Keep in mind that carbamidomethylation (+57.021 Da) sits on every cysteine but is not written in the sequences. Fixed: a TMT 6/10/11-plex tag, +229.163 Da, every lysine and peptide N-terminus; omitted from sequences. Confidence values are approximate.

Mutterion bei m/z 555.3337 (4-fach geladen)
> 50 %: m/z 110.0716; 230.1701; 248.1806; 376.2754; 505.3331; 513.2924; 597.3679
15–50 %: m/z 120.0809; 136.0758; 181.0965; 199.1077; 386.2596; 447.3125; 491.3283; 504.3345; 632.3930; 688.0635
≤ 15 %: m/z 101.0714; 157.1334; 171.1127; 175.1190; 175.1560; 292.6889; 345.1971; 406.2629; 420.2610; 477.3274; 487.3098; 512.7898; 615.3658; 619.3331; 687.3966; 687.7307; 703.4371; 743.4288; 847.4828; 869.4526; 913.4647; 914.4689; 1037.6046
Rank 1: DKHADPDFTKK
Est. probability: 90%
Also possible: n/a
Error: +5.8 ppm
Share of listed intensity explained: 46%
Backbone bonds with an ion: 5 of 10
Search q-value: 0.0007
Protein: Inter-alpha-trypsin inhibitor heavy chain 2 (ITIH2, A0AAA9RW75)
Residues the ladder does not order: K2-H3, A4-D5, P6-D7, F8-K10
Peak identities: y1 at 376.2754; y4 2+ at 491.3283; y6 2+ at 597.3679; b1 at 345.1971; b3 2+ at 420.2610; b5 2+ at 513.2924; b7 2+ at 619.3331; imm. H at 110.0716; imm. F at 120.0809; cleaved tag at 230.1701

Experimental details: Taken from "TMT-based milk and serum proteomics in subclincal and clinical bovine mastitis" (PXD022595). Sample organism: Bos taurus. Sample conditions: material: serum. Protein cleavage by trypsin. The data come from Q Exactive.